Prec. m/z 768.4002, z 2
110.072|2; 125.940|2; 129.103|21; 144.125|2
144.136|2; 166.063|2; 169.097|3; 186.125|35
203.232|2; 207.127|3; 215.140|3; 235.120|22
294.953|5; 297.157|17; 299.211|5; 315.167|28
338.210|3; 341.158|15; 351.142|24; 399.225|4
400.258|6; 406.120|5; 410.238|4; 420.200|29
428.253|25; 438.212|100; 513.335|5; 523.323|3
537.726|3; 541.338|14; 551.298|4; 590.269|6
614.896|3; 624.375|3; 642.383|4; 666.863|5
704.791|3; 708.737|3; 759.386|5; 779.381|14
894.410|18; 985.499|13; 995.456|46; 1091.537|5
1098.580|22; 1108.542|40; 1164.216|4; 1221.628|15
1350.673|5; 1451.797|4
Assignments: immonium H at 110.072 | b2-NH3 at 169.097 | b2 at 186.125 | internal LT at 215.140 | internal PH at 235.120 | b3-H2O at 297.157 | b3 at 315.167 | y3 at 341.158 | a4 at 400.258 | b4-H2O at 410.238 | y4-H2O at 420.200 | b4 at 428.253 | y4 at 438.212 | b5-H2O at 523.323 | b5 at 541.338 | y5 at 551.298 | b6-H2O at 624.375 | b6 at 642.383 | p-H2O²⁺ at 759.386 | y7 at 779.381 | y8 at 894.410 | b9 at 985.499 | y9 at 995.456 | b10 at 1098.580 | y10 at 1108.542 | y11 at 1221.628 | y12 at 1350.673
Proposed peptides:
  GKEILTDNNIPHGQ (prob. 99%)
Formula: C65H106N20O23
Calculated mass: 1534.7740 Da
Explained intensity: 81%
Cleavages seen: 9 of 13
Order taken from the database: G1-K2, H12-Q14

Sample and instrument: Taxonomy: Homo sapiens. Which fragmentation method? HCD.